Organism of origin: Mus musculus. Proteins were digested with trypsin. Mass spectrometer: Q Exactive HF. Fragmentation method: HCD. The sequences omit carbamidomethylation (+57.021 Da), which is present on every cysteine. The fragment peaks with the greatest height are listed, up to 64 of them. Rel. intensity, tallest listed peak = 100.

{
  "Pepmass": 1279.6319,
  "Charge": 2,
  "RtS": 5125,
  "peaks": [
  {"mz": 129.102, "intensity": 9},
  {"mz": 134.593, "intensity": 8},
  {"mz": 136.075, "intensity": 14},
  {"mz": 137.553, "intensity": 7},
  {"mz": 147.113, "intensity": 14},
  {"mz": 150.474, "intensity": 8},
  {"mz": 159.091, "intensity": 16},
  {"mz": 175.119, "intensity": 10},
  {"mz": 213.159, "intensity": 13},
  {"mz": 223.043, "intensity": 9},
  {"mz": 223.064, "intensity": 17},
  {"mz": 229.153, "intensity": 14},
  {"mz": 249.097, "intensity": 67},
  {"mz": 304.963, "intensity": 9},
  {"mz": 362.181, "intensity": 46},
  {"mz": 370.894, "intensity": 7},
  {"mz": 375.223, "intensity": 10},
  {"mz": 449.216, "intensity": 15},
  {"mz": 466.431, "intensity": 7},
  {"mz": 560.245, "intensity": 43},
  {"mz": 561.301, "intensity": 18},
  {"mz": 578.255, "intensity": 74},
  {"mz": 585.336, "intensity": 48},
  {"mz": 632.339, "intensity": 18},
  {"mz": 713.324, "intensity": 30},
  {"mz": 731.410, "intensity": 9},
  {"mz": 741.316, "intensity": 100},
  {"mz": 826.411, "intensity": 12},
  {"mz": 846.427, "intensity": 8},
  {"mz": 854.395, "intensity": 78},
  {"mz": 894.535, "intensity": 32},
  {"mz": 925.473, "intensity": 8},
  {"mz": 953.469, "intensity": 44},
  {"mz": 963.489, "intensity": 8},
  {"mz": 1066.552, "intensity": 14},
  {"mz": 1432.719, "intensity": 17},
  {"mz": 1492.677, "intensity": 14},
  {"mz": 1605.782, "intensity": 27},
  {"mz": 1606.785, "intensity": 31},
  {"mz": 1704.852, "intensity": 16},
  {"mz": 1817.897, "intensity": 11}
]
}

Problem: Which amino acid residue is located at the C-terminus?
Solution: K = lysine.

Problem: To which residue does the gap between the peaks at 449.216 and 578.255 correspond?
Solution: The residue matching the gap of 129.039 is glutamate (E), residue mass 129.043.

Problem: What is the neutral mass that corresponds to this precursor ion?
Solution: Taking the proton mass 1.00728 off the m/z and then multiplying by 2 gives 2557.249 Da.

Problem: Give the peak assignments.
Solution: 147.113 (y1 +K); 375.223 (y3 +LD); 561.301 (y4 +W); 632.339 (y5 +A); 731.410 (y6 +V); 846.427 (y7 +D); 1605.782 (y13); 1704.852 (y14 +V); 249.097 (b2 +[Gln->pyro-Glu]-QH); 362.181 (b3 +L); 449.216 (b4 +S); 578.255 (b5 +E); 741.316 (b6 +Y); 854.395 (b7 +L); 953.469 (b8 +V); 1066.552 (b9 +L); 129.102 (y1-H2O); 560.245 (b5-H2O); 713.324 (a6); 826.411 (a7); 925.473 (a8); 213.159 (internal LV); 136.075 (Imm-Y); 159.091 (Imm-W); 1606.785 (y13 13C)

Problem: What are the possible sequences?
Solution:
1. [Gln->pyro-Glu]-QHLSEYLVLFQENQDVAWLDK (prob. 99%)

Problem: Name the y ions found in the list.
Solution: y1, y3, y4, y5, y6, y7, y13 and y14.